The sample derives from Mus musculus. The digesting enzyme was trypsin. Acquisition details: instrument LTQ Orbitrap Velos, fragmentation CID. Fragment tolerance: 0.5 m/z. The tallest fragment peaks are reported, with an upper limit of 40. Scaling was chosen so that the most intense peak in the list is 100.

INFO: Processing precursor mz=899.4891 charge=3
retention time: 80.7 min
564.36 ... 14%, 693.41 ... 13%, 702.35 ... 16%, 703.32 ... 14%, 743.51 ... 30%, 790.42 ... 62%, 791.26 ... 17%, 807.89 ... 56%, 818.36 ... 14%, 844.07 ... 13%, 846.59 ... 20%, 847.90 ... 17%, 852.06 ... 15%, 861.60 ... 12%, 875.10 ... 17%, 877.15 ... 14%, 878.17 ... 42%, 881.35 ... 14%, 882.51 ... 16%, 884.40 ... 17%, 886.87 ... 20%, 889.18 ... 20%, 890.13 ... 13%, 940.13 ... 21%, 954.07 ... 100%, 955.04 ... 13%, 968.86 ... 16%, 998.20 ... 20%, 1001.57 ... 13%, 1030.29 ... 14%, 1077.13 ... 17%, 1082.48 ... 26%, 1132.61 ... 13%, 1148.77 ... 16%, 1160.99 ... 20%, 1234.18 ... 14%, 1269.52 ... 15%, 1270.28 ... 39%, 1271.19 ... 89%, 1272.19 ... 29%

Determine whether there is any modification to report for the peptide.
Modified: yes (a TMT 6/10/11-plex tag on the N-terminus, a TMT 6/10/11-plex tag on K10 and a TMT 6/10/11-plex tag on K18).

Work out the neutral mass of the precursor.
2695.445 Da [(m/z − 1.00728) × 3].

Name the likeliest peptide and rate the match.
[TMT6plex]-NAESAIEALK[TMT6plex]EYEPEMGK[TMT6plex] (99%)

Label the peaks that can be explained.
564.36 is y3, 693.41 is y4, 790.42 is y5, 1082.48 is y7, 877.15 is y11^2, 998.20 is y13^2, 1077.13 is y15^2, 702.35 is b5, 743.51 is b10^2, 807.89 is b11^2, 954.07 is b13^2, 1160.99 is b17^2, 1132.61 is b16^2 or y16-H2O^2, 791.26 is y5 iso1

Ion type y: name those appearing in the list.
y3, y4, y5, y7, y11, y13 and y15.